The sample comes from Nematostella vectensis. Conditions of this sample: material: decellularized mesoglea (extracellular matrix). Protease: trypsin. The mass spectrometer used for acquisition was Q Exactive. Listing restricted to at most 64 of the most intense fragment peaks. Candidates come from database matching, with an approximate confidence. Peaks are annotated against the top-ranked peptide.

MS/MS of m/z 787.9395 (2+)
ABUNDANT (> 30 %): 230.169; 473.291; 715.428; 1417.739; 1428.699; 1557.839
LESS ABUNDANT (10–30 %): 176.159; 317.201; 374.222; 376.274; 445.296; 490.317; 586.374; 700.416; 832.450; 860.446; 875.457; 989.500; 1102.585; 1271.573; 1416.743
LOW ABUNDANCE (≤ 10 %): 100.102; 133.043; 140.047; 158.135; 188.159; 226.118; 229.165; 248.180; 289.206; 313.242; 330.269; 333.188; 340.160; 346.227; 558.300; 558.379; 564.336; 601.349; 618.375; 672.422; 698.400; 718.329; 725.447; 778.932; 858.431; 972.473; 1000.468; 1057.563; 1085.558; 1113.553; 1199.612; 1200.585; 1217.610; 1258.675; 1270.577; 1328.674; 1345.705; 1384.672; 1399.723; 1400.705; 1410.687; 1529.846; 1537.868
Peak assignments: 230.169: intact tag; 715.428: y4; 473.291: b3; 700.416: b5; 445.296: a3; 860.446: b6; 376.274: y1; 586.374: b4; 374.222: b2; 832.450: a6; 875.457: y5; 989.500: y6; 490.317: y2; 1102.585: y7; 317.201: b1; 1085.558: b8; 778.932: parent-H2O^2+; 289.206: a1; 1258.675: y9; 558.379: a4; 972.473: y6-NH3; 618.375: y3; 672.422: a5; 1057.563: a8; 226.118: internal PQ; 858.431: y5-NH3; 346.227: a2; 698.400: y4-NH3; 340.160: internal PQN; 133.043: imm C(cam); 601.349: y3-NH3
First choice: [TMT6plex]-SGVLNC[Carbamidomethyl]PQNK[TMT6plex]
Reliability: confident, 99%
Modifications: a TMT 6/10/11-plex tag on the N-terminus, carbamidomethylation on C6 and a TMT 6/10/11-plex tag on K10
Formula: C61[13C]8H117N17[15N]2O20S
Theoretical neutral mass: 1573.8652 Da
Explained intensity: 63%
Bond coverage: 9 of 9
Taxon: Nematostella vectensis
Stretches of unproven order: none